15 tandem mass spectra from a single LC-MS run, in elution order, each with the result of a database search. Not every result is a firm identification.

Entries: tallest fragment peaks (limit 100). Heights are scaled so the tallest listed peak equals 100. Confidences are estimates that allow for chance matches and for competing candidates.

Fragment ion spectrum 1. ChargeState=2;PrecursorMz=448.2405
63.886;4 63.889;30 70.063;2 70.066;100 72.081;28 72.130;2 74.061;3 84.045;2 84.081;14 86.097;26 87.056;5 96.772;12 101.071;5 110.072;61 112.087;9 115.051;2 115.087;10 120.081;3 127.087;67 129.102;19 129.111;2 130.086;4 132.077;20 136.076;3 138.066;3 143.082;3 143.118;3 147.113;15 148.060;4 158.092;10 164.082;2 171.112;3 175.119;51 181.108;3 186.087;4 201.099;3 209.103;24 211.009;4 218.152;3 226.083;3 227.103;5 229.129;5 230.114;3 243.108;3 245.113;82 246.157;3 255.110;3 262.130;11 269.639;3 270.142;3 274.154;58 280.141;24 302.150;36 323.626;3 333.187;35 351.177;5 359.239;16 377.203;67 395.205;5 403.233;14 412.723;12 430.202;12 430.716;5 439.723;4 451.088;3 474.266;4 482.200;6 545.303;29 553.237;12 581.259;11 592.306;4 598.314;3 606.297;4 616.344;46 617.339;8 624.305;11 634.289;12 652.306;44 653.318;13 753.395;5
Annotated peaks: 175.119 y1; 246.157 y2; 359.239 y3; 474.266 y4; 545.303 y5; 616.344 y6; 753.395 y7; 377.203 y7^2; 412.723 y8^2; 143.082 b2; 280.141 b3; 351.177 b4; 158.092 y1-NH3; 229.129 y2-NH3; 262.130 b3-H2O; 115.087 a2; 439.723 precursor-NH3^2; 86.097 imm. L/I; 110.072 imm. H; 112.087 imm. R-NH3
Match: AAHAADIAR, confident, 99%

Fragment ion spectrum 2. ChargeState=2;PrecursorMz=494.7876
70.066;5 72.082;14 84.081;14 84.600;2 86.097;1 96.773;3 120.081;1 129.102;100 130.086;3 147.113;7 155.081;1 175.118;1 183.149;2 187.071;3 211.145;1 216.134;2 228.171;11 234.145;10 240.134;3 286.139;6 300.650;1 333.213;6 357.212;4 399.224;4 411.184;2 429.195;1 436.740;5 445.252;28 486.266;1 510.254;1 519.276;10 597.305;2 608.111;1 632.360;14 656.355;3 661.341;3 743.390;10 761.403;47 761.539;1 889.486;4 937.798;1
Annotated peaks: none made
Match: unassigned

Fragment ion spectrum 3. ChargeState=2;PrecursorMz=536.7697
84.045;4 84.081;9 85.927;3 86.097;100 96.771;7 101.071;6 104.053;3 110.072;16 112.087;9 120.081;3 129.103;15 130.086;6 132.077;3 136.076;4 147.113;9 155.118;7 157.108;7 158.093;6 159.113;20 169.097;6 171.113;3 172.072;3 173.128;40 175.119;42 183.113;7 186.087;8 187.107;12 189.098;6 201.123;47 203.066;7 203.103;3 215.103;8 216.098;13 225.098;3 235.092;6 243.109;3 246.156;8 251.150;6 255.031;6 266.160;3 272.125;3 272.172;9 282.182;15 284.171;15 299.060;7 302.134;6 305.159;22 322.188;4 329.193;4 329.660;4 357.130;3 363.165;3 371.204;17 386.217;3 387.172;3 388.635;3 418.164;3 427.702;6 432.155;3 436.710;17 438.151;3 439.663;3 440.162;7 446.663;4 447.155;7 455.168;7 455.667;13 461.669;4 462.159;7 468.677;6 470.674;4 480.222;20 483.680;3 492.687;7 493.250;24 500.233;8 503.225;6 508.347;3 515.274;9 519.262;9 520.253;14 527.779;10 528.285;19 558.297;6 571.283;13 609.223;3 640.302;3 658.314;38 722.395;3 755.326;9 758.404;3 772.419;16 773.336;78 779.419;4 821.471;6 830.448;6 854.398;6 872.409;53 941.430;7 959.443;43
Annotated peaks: 147.113 y1; 284.171 y2; 371.204 y3; 571.283 y5; 658.314 y6; 329.660 y6^2; 773.336 y7; 387.172 y7^2; 872.409 y8; 436.710 y8^2; 959.443 y9; 480.222 y9^2; 201.123 b2; 129.103 y1-H2O; 130.086 y1-NH3; 266.160 y2-H2O; 640.302 y6-H2O; 755.326 y7-H2O; 854.398 y8-H2O; 427.702 y8-H2O^2; 941.430 y9-H2O; 183.113 b2-H2O; 282.182 b3-H2O; 173.128 a2; 159.113 SV-CO internal; 169.097 SV-H2O internal; 187.107 SV internal; 203.066 DS internal; 215.103 VD internal; 225.098 SH internal; 302.134 SVD internal; 84.045 imm. E-H2O; 84.081 imm. K-NH3; 86.097 imm. L/I; 110.072 imm. H
Match: LSVDSAESHK, confident, 99%

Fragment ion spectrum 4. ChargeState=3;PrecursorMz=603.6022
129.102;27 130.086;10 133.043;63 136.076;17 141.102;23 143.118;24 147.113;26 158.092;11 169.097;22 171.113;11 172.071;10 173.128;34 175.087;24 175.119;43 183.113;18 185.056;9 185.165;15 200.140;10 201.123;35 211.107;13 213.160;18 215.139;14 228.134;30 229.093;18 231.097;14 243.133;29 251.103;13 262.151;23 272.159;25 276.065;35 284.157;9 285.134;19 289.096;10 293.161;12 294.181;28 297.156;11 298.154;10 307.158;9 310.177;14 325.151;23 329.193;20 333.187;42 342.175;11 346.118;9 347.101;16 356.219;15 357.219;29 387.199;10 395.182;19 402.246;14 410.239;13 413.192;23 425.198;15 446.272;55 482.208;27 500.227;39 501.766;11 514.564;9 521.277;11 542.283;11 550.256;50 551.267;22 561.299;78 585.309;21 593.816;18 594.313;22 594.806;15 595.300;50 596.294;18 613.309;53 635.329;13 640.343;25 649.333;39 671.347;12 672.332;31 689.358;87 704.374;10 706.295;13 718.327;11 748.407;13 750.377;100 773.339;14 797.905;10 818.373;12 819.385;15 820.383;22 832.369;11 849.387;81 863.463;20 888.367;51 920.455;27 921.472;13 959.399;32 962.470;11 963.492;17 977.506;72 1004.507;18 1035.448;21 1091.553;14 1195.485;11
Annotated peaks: 175.119 y1; 561.299 y5; 689.358 y6; 849.387 y7; 425.198 y7^2; 1035.448 y9; 1195.485 y10; 285.134 b2; 413.192 b3; 500.227 b4; 613.309 b5; 307.158 b5^2; 773.339 b6; 888.367 b7; 959.399 b8; 158.092 y1-NH3; 671.347 y6-H2O; 672.332 y6-NH3; 832.369 y7-NH3; 395.182 b3-H2O; 595.300 b5-H2O; 298.154 b5-H2O^2; 272.159 ALS internal; 347.101 C(+57.02)DA internal; 133.043 imm. C(cam)
Match: HFQSLC(+57.02)DAC(+57.02)QALSDR isolated at M+1, confident, 99%

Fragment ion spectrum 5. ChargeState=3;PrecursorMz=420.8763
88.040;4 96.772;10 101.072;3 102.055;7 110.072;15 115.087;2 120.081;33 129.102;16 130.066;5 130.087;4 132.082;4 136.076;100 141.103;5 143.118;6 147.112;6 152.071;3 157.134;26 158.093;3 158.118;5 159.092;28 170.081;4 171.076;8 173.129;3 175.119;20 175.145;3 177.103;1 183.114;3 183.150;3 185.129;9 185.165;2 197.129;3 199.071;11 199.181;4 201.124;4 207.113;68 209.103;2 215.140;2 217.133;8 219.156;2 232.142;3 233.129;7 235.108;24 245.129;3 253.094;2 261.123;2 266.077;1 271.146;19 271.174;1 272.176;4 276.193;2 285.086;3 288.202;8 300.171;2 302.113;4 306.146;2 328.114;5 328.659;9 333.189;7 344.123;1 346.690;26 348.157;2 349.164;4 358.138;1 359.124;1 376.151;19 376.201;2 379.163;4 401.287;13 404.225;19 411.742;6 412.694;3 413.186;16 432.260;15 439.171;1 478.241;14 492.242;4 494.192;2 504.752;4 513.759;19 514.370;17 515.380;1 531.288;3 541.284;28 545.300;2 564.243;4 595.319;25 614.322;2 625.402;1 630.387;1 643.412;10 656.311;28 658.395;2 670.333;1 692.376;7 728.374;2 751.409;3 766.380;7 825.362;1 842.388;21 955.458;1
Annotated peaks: none made
Match: no peptide assigned

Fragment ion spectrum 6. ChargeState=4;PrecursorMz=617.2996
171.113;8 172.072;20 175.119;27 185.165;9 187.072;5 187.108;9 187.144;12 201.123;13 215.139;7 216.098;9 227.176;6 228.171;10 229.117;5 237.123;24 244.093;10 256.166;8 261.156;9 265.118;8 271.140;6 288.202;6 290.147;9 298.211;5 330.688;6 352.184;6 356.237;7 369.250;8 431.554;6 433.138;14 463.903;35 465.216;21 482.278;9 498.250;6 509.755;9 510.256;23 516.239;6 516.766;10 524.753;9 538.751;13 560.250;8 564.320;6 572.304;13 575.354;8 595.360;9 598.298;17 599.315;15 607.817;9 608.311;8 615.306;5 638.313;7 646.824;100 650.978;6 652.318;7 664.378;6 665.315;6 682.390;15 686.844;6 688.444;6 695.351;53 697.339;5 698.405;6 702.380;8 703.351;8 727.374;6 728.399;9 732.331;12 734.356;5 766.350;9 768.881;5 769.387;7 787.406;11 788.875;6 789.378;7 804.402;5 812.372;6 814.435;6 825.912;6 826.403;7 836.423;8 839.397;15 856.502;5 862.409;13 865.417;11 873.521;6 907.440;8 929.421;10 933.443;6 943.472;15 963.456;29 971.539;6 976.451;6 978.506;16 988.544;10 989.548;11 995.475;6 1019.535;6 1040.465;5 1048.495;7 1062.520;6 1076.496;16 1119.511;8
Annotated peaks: 175.119 y1; 187.108 y4^3; 330.688 y5^2; 516.766 y9^2; 598.298 y10^2; 646.824 y11^2; 431.554 y11^3; 695.351 y12^2; 463.903 y12^3; 768.881 y13^2; 825.912 y14^2; 907.440 y15^2; 650.978 y16^3; 734.356 y18^3; 265.118 b2; 652.318 b5; 929.421 b7; 465.216 b7^2; 1076.496 b8; 538.751 b8^2; 638.313 y11-NH3^2; 686.844 y12-NH3^2; 237.123 a2; 1048.495 a8; 769.387 y13^2 M+1
Match: TYLHHYNFPPYSVGETRPMR isolated at M+1, confident, 99%

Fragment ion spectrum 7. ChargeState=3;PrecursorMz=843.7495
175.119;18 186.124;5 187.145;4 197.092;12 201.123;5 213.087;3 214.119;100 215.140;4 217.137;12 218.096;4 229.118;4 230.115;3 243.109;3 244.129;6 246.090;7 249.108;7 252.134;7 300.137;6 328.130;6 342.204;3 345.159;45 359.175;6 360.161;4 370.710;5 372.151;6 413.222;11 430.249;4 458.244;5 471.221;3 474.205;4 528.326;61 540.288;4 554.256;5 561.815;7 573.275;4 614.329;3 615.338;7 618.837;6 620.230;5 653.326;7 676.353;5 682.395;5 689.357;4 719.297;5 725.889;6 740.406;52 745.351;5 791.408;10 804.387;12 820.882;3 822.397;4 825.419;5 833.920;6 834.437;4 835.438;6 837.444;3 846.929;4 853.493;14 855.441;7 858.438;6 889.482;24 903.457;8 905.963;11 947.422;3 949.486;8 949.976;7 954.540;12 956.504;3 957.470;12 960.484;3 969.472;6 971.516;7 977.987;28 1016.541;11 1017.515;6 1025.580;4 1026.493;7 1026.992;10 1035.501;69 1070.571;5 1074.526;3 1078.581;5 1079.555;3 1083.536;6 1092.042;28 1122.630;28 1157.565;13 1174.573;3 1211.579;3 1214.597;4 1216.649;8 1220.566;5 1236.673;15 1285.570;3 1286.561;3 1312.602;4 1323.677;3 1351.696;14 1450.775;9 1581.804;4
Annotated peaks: 175.119 y1; 528.326 y4; 740.406 y6; 370.710 y6^2; 853.493 y7; 954.540 y8; 1025.580 y9; 1122.630 y10; 561.815 y10^2; 1236.673 y11; 618.837 y11^2; 1351.696 y12; 676.353 y12^2; 1450.775 y13; 725.889 y13^2; 1581.804 y14; 791.408 y14^2; 214.119 b2; 345.159 b3; 458.244 b4; 573.275 b5; 1026.493 y19-NH3^2; 197.092 b2-NH3; 328.130 b3-NH3; 186.124 a2; 430.249 a4; 187.145 TL-CO internal; 201.123 ID-CO internal; 213.087 PD internal; 215.140 TL internal; 218.096 NM-CO internal; 229.118 ID internal; 246.090 NM internal; 359.175 NMI internal; 360.161 MID internal; 474.205 NMID internal; 1026.992 y19-NH3^2 M+1
Match: VNMIDGSEVMVDNPATLPDPQKR isolated at M+3, confident, 99%

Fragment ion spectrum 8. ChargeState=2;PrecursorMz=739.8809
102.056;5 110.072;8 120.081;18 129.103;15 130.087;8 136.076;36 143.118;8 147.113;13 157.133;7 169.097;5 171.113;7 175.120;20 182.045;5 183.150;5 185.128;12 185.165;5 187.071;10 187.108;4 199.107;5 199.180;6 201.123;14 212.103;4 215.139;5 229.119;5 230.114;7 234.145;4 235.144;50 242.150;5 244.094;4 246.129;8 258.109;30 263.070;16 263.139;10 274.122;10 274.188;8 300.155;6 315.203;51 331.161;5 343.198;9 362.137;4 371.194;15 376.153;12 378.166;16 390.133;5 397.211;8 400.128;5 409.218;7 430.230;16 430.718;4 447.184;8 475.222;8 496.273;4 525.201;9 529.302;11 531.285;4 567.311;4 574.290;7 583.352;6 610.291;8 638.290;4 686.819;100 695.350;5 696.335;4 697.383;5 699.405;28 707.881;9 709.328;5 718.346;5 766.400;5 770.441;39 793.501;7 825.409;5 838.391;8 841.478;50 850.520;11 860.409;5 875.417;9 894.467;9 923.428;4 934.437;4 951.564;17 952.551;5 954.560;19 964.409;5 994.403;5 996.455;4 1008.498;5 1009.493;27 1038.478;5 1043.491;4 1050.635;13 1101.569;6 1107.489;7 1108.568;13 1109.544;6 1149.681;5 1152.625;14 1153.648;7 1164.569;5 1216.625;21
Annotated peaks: 147.113 y1; 315.203 y3; 430.230 y4; 529.302 y5; 699.405 y7; 770.441 y8; 841.478 y9; 954.560 y10; 1216.625 y12; 263.139 b2; 378.166 b3; 525.201 b4; 638.290 b5; 709.328 b6; 1164.569 b11; 129.103 y1-H2O; 130.087 y1-NH3; 201.123 y2-NH3; 1152.625 y12-CH4SO; 574.290 b5-CH4SO; 235.144 a2; 610.291 a5; 707.881 precursor-CH4SO^2; 242.150 AGI internal; 362.137 VDM(+15.99) internal; 376.153 DM(+15.99)L internal; 475.222 VDM(+15.99)L internal; 136.076 imm. Y
Match: YVDM(+15.99)LAAGIVDPAK, confident, 99%

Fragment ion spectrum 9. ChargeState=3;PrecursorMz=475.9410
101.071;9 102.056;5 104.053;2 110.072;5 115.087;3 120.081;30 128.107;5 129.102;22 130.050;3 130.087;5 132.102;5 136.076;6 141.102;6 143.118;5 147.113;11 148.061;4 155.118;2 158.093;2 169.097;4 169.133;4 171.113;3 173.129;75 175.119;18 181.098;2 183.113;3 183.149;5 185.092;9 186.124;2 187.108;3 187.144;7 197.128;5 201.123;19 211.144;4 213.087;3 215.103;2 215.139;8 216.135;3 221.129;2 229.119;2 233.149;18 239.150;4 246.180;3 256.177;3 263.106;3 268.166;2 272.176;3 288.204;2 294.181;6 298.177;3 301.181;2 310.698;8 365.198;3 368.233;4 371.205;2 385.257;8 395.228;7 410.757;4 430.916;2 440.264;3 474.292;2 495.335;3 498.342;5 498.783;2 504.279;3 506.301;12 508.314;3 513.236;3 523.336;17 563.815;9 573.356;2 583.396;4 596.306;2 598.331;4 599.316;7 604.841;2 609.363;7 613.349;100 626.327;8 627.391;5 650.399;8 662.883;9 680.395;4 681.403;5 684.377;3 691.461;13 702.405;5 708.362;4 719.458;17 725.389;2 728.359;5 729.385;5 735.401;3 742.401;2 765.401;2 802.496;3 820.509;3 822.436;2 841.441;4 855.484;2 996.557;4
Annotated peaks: 175.119 y1; 288.204 y2; 385.257 y3; 498.342 y4; 855.484 y7; 506.301 y8^2; 563.815 y9^2; 613.349 y10^2; 662.883 y11^2; 201.123 b2; 158.093 y1-NH3; 368.233 y3-NH3; 725.389 y6-NH3; 604.841 y10-NH3^2; 183.113 b2-H2O; 173.129 a2; 183.149 LP-CO internal; 187.108 VD-CO internal; 211.144 LP internal; 215.103 VD internal; 229.119 LD internal; 371.205 VDR internal; 102.056 imm. E
Match: TVVDRLDELPIR, confident, 99%

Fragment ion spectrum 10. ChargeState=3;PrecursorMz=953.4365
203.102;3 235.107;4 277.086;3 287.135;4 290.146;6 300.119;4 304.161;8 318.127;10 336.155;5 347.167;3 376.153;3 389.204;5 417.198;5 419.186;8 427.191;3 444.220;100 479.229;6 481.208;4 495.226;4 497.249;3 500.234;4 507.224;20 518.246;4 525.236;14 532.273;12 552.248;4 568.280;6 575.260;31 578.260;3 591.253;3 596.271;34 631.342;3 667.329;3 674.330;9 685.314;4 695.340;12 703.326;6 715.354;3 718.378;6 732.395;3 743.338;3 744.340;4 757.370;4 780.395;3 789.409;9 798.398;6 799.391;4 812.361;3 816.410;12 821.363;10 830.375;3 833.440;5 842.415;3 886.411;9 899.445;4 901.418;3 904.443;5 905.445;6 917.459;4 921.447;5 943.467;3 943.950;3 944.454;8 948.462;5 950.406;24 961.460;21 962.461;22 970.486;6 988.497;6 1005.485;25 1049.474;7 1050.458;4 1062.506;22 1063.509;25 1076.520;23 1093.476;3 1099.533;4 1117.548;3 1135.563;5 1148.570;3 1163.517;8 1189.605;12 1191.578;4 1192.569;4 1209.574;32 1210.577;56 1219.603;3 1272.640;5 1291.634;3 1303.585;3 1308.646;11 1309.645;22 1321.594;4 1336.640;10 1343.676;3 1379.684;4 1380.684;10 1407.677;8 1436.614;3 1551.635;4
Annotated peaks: none made
Match: no reliable match

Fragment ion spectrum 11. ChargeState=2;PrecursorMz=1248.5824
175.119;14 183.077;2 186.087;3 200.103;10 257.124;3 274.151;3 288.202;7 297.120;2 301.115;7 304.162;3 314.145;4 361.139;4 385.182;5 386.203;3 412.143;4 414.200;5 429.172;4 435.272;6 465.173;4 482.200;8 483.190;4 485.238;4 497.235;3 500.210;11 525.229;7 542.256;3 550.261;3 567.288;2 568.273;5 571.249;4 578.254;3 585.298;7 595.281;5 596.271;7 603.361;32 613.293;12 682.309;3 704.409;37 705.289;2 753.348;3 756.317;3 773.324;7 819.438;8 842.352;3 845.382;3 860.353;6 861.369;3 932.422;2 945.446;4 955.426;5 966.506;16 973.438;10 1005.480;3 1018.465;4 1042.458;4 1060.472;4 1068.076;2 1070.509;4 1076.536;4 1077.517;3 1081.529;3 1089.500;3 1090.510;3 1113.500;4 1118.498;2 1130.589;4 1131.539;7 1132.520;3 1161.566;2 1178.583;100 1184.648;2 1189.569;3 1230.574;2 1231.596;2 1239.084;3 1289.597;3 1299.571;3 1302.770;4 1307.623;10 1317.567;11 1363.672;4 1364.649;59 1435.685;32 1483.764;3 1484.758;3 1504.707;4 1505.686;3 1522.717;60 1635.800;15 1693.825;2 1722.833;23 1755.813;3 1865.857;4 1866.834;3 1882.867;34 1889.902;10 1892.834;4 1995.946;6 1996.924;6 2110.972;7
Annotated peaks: 175.119 y1; 288.202 y2; 435.272 y3; 603.361 y5; 704.409 y6; 819.438 y7; 966.506 y8; 1081.529 y9; 1178.583 y10; 1307.623 y11; 1364.649 y12; 1435.685 y13; 1522.717 y14; 1635.800 y15; 1722.833 y16; 1882.867 y17; 1995.946 y18; 2110.972 y19; 386.203 b4; 861.369 b8; 1132.520 b11; 595.281 b12^2; 1161.566 y10-NH3; 1504.707 y14-H2O; 1505.686 y14-NH3; 753.348 y14-NH3^2; 183.077 b2-H2O
Match: GE(+14.02)GKDIC(+57.02)SLSAGEPDFDTPAFIR, leaning, 70%; alternatively GEGK(+14.02)DIC(+57.02)SLSAGEPDFDTPAFIR, doubtful, 15%
The peaks do not settle the modification site.

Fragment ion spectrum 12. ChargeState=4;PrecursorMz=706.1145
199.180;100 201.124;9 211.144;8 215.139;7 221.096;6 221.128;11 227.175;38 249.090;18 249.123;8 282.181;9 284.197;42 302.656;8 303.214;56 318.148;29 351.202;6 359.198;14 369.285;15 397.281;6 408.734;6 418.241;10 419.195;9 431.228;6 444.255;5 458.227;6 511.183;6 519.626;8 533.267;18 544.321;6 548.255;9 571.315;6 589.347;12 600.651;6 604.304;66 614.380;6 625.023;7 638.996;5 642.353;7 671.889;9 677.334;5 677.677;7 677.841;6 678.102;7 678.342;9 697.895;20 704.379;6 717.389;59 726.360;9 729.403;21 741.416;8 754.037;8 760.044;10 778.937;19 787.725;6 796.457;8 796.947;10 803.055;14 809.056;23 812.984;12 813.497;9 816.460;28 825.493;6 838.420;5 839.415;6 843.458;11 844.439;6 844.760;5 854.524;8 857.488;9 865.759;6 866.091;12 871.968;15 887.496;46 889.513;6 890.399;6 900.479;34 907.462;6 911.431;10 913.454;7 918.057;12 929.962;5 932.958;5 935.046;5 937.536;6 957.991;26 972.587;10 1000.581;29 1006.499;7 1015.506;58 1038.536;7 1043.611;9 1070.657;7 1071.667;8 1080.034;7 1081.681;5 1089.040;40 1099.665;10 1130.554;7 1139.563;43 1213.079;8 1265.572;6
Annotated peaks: none made
Match: unassigned

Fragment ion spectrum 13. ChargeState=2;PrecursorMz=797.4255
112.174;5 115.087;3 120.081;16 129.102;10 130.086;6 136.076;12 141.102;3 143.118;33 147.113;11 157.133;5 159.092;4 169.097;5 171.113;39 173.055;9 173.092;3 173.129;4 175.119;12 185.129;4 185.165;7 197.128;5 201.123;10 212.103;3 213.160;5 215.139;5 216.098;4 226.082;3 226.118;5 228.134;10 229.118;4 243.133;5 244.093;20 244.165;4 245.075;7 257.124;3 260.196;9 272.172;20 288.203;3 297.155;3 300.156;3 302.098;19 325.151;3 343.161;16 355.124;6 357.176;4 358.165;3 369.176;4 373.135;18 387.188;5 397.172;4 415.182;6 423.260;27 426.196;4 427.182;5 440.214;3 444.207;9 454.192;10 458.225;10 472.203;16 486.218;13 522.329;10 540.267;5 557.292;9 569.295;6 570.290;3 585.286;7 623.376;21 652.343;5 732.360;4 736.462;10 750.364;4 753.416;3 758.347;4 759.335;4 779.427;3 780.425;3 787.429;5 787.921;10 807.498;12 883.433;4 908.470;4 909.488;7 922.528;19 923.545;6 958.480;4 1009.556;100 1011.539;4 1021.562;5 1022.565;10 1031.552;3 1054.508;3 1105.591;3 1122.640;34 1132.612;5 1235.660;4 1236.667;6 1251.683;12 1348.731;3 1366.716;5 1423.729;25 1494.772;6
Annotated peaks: none made
Match: unassigned

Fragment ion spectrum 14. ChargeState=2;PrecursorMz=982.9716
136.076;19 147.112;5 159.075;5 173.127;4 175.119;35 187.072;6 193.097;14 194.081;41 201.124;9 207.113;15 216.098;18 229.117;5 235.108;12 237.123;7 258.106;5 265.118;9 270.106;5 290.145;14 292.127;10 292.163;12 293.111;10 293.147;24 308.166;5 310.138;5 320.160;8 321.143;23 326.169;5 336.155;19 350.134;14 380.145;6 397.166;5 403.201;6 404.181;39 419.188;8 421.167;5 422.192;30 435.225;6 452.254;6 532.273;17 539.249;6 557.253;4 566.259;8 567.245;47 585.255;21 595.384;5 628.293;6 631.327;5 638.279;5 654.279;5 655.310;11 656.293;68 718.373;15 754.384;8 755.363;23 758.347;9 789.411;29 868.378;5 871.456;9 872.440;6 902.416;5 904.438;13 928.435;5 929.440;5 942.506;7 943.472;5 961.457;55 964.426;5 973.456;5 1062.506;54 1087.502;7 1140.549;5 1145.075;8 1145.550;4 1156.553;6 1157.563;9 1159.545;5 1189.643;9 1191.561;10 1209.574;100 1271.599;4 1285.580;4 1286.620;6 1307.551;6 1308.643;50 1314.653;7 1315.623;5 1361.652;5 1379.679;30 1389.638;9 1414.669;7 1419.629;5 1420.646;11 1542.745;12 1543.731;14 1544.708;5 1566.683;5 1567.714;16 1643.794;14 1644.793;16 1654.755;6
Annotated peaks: 175.119 y1; 290.145 y2; 419.188 y3; 532.273 y4; 718.373 y6; 789.411 y7; 904.438 y8; 961.457 y9; 1062.506 y10; 1209.574 y11; 320.160 b2; 655.310 b5; 1191.561 y11-H2O; 403.201 b3-H2O; 566.259 b4-H2O; 193.097 a1; 292.163 a2; 336.155 TYA internal; 435.225 VTYA internal; 136.076 imm. Y
Match: (+57.02)-YVTYATFTGDASVLEDR, leaning, 70%

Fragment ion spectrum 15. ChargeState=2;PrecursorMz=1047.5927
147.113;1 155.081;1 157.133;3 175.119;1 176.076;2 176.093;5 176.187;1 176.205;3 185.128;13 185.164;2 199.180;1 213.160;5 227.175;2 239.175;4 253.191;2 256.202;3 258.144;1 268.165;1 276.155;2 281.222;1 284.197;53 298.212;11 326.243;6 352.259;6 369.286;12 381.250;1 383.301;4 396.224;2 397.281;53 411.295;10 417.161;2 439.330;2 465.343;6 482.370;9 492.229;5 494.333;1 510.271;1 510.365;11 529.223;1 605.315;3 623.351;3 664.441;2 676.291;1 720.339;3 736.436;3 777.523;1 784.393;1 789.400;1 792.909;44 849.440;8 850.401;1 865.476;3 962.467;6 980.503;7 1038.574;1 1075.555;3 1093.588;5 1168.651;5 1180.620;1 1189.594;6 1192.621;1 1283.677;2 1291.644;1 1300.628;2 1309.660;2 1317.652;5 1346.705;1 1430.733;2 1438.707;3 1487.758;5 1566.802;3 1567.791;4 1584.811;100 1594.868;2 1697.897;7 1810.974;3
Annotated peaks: none made
Match: unknown

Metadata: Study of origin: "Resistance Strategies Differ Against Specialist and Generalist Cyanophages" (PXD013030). Sample details: organism: Synechococcus; treatment: cyanophage infection. Proteins were proteolysed with trypsin. Measured on Q Exactive (HCD).